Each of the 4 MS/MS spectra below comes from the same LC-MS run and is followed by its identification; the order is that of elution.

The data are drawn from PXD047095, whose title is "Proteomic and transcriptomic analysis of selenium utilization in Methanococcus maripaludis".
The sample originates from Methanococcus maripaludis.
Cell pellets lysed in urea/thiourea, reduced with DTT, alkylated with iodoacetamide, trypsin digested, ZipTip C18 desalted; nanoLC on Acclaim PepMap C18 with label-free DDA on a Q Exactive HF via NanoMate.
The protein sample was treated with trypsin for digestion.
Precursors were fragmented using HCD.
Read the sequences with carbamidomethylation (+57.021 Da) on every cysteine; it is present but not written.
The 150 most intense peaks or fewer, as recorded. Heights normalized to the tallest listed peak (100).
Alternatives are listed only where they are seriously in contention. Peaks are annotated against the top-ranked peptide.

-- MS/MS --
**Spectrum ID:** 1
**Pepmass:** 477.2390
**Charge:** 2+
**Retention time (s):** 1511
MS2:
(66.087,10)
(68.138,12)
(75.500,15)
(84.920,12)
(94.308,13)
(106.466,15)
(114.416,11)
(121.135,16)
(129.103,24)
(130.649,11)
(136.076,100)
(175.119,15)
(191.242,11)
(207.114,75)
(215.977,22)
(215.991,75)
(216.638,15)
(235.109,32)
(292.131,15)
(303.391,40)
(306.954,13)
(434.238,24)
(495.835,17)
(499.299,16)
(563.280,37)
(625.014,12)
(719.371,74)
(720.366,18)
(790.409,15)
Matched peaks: 175.119 is y1+ +R | 434.238 is y4+ +SAT | 563.280 is y5+ +E | 719.371 is y7+ +GV | 790.409 is y8+ +A | 235.109 is b2+ +YA | 292.131 is b3+ +G | 207.114 is a2+ | 136.076 is Y immonium
Best match: YAGVESATR
Match probability: 0.99
Molecular formula: C40H64N12O15 | Neutral mass: 952.463 Da | Order not fixed by the main ion series: S6-T8

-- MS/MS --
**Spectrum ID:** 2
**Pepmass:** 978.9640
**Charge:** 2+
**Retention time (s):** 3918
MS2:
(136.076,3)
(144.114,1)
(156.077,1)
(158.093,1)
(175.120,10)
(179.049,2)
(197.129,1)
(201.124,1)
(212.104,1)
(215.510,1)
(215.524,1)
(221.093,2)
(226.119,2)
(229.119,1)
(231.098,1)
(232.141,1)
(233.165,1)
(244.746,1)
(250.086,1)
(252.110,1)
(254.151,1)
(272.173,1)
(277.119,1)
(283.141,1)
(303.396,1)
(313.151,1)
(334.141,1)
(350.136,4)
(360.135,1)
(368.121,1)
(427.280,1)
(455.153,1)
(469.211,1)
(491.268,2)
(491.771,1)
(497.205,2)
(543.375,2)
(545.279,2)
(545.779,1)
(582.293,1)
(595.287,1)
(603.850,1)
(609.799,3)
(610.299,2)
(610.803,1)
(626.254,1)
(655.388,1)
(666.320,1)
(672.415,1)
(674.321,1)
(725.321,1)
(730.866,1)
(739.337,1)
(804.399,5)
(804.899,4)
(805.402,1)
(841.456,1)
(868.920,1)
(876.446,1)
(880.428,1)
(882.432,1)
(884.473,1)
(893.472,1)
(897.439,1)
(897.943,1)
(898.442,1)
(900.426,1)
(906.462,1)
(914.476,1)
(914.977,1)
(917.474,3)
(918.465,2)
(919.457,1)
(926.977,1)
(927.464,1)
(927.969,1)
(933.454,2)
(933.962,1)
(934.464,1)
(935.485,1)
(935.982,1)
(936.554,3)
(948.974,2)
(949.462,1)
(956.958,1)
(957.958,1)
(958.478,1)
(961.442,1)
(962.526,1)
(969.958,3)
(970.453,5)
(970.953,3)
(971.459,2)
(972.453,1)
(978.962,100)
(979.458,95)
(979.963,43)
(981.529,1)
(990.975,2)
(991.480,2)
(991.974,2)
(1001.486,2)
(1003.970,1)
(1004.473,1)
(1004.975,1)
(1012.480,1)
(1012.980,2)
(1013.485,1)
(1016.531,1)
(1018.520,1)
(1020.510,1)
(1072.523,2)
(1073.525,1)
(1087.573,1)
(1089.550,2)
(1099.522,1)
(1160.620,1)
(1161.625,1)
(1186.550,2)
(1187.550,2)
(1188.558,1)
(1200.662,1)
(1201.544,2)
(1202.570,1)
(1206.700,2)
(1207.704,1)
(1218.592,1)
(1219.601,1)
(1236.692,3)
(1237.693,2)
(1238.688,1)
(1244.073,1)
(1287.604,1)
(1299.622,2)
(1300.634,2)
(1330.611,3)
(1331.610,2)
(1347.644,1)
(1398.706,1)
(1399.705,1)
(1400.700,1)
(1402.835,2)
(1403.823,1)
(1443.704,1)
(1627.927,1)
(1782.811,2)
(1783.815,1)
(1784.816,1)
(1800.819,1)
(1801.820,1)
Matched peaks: 175.120 is y1+ +R | 543.375 is y4+ +VLR | 672.415 is y5+ +E | 1018.520 is y8+ +CGE | 1089.550 is y9+ +A | 545.279 is y9++ | 1218.592 is y10+ +E | 609.799 is y10++ | 1347.644 is y11+ +E | 674.321 is y11++ | 730.866 is y12++ +I | 804.399 is y13++ +F | 868.920 is y14++ +E | 897.439 is y15++ +G | 221.093 is b2+ +YG | 350.136 is b3+ +E | 497.205 is b4+ +F | 739.337 is b6+ +IE | 1782.811 is b15+ | 158.093 is y1-NH3+ | 427.280 is y3-NH3+ | 655.388 is y5-NH3+ | 841.456 is y7-NH3+ | 1001.486 is y8-NH3+ | 1072.523 is y9-NH3+ | 1330.611 is y11-NH3+ | 1443.704 is y12-NH3+ | 469.211 is a4+ | 969.958 is p-H2O++ | 970.453 is p-NH3++ | 978.962 is p++ | 201.124 is internal-EV-CO | 229.119 is internal-EV | 277.119 is internal-EF | 334.141 is internal-GEF | 136.076 is Y immonium | 545.779 is y9++ isotope | 610.299 is y10++ isotope | 610.803 is y10++ 2nd isotope | 804.899 is y13++ isotope | 805.402 is y13++ 2nd isotope | 897.943 is y15++ isotope | 898.442 is y15++ 2nd isotope | 970.953 is p-NH3++ isotope | 971.459 is p-NH3++ 2nd isotope | 979.458 is p++ isotope | 979.963 is p++ 2nd isotope | 1073.525 is y9-NH3+ isotope | 1219.601 is y10+ isotope | 1331.610 is y11-NH3+ isotope | 1783.815 is b15+ isotope | 1784.816 is b15+ 2nd isotope
Best match: YGEFIEEACGEEVLRR
Match probability: 0.99
Molecular formula: C84H129N23O29S | Neutral mass: 1955.913 Da | Order not fixed by the main ion series: C9-E11, V13-R15

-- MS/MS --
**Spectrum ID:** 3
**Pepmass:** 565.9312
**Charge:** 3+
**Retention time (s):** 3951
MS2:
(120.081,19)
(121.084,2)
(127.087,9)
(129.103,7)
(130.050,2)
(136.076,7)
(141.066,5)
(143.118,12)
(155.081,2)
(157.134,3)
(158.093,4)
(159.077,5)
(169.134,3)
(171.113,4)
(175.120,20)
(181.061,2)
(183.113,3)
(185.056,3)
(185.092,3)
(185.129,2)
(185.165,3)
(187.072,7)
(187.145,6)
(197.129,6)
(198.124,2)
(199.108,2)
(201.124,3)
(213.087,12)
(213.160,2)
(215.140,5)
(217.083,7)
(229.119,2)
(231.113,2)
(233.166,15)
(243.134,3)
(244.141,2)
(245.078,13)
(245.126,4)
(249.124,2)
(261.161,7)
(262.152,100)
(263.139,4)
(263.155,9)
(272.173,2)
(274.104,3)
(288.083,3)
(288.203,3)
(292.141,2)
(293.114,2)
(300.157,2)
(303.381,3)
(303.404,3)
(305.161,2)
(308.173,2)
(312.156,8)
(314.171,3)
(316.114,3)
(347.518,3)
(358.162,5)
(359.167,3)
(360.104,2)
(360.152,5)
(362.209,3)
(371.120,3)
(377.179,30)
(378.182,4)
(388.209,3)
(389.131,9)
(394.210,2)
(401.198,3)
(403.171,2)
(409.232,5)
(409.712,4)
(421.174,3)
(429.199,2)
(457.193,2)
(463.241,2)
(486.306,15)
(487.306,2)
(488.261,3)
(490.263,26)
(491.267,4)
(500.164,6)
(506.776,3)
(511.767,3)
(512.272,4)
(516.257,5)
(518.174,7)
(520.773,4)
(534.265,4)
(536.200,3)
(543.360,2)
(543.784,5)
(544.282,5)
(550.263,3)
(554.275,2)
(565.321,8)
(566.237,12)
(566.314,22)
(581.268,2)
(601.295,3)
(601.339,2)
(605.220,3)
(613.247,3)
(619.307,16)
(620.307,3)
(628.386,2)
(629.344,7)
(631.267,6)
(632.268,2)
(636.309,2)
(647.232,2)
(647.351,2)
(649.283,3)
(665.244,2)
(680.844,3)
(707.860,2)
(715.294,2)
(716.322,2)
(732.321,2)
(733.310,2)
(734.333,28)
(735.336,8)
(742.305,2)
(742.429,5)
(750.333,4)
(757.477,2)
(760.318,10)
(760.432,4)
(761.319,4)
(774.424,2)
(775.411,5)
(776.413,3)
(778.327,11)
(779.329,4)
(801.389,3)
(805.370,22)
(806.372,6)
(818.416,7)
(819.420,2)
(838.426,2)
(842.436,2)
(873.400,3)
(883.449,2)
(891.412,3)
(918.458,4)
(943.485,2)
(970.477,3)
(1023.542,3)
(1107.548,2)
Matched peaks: 175.120 is y1+ +R | 262.152 is y2+ +S | 377.179 is y3+ +D | 490.263 is y4+ +L | 619.307 is y5+ +E | 734.333 is y6+ +D | 805.370 is y7+ +A | 918.458 is y8+ +L | 261.161 is b2+ +IF | 362.209 is b3+ +T | 649.283 is b6+ +GDD | 778.327 is b7+ +E | 891.412 is b8+ +L | 158.093 is y1-NH3+ | 244.141 is y2-H2O+ | 245.126 is y2-NH3+ | 359.167 is y3-H2O+ | 360.152 is y3-NH3+ | 601.295 is y5-H2O+ | 716.322 is y6-H2O+ | 760.318 is b7-H2O+ | 873.400 is b8-H2O+ | 233.166 is a2+ | 750.333 is a7+ | 141.066 is internal-TG-H2O | 157.134 is internal-LA-CO | 159.077 is internal-TG | 185.129 is internal-LA | 187.072 is internal-AD | 201.124 is internal-LD-CO | 215.140 is internal-EL-CO | 217.083 is internal-DE-CO | 229.119 is internal-LD | 231.113 is internal-FT-H2O | 243.134 is internal-EL | 245.078 is internal-DE | 249.124 is internal-FT | 274.104 is internal-TGD | 288.083 is internal-GDD | 300.157 is internal-LAD | 314.171 is internal-ELA | 316.114 is internal-ADE | 358.162 is internal-DEL | 360.104 is internal-DDE | 389.131 is internal-TGDD | 421.174 is internal-FTGD | 429.199 is internal-DELA | 120.081 is F immonium | 121.084 is F immonium isotope | 263.155 is y2+ isotope | 378.182 is y3+ isotope | 491.267 is y4+ isotope | 620.307 is y5+ isotope | 735.336 is y6+ isotope | 761.319 is b7-H2O+ isotope | 779.329 is b7+ isotope | 806.372 is y7+ isotope
Best match: IFTGDDELADELDSR
Match probability: 0.99
Molecular formula: C71H110N18O30 | Neutral mass: 1694.772 Da | Order not fixed by the main ion series: I1-F2, G4-D6

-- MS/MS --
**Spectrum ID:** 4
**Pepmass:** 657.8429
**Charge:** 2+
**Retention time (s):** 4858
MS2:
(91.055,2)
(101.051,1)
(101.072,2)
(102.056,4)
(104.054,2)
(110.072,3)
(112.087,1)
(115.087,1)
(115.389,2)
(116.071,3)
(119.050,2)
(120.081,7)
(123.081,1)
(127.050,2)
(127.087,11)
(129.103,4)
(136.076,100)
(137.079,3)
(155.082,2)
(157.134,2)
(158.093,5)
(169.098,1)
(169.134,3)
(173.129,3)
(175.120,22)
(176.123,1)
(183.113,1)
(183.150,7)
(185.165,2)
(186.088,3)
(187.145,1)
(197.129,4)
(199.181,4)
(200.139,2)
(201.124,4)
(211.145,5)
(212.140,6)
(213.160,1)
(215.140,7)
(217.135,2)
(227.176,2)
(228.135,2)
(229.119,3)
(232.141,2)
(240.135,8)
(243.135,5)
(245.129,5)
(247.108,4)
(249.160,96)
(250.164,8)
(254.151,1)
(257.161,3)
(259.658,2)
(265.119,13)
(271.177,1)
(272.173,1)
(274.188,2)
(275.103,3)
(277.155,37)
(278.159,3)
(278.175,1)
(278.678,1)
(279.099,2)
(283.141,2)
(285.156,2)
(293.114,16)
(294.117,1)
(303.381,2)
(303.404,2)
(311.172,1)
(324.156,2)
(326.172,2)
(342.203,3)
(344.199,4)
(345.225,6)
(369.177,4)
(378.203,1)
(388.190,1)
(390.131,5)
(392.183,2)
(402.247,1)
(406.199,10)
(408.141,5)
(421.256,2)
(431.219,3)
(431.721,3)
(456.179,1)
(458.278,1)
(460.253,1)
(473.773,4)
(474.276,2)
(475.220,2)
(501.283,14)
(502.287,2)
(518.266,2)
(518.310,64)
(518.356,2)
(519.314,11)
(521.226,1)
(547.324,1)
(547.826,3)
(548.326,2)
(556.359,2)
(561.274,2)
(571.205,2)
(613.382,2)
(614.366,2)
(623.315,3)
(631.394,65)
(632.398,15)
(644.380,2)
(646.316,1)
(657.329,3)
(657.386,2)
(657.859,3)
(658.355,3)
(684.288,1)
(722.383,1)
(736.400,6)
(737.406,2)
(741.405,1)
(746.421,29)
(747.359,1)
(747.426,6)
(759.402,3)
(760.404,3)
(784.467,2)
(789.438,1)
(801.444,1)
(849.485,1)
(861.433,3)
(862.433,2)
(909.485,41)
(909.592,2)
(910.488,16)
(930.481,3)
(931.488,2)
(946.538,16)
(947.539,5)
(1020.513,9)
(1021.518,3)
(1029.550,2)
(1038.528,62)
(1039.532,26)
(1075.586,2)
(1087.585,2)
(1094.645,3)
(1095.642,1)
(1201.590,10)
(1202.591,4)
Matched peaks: 175.120 is y1+ +R | 274.188 is y2+ +V | 421.256 is y3+ +F | 518.310 is y4+ +P | 631.394 is y5+ +I | 746.421 is y6+ +D | 909.485 is y7+ +Y | 1038.528 is y8+ +E | 1201.590 is y9+ +Y | 277.155 is b2+ +LY | 406.199 is b3+ +E | 684.288 is b5+ +YD | 158.093 is y1-NH3+ | 257.161 is y2-NH3+ | 501.283 is y4-NH3+ | 614.366 is y5-NH3+ | 1020.513 is y8-H2O+ | 388.190 is b3-H2O+ | 249.160 is a2+ | 378.203 is a3+ | 183.150 is internal-IP-CO | 201.124 is internal-DI-CO | 211.145 is internal-IP | 217.135 is internal-PF-CO | 229.119 is internal-DI | 245.129 is internal-PF | 265.119 is internal-YE-CO | 275.103 is internal-YE-H2O | 279.099 is internal-YD | 293.114 is internal-YE | 326.172 is internal-DIP | 344.199 is internal-PFV | 390.131 is internal-EYD-H2O | 392.183 is internal-YDI | 408.141 is internal-EYD | 456.179 is internal-YEY | 521.226 is internal-EYDI | 571.205 is internal-YEYD | 102.056 is E immonium | 112.087 is R-NH3 immonium | 120.081 is F immonium | 136.076 is Y immonium | 137.079 is Y immonium isotope | 176.123 is y1+ isotope | 250.164 is a2+ isotope | 278.159 is b2+ isotope | 294.117 is internal-YE isotope | 502.287 is y4-NH3+ isotope | 519.314 is y4+ isotope | 632.398 is y5+ isotope | 747.426 is y6+ isotope | 910.488 is y7+ isotope | 1021.518 is y8-H2O+ isotope | 1039.532 is y8+ isotope | 1202.591 is y9+ isotope
Best match: LYEYDIPFVR
Match probability: 0.99
Molecular formula: C64H91N13O17 | Neutral mass: 1313.671 Da | Order not fixed by the main ion series: none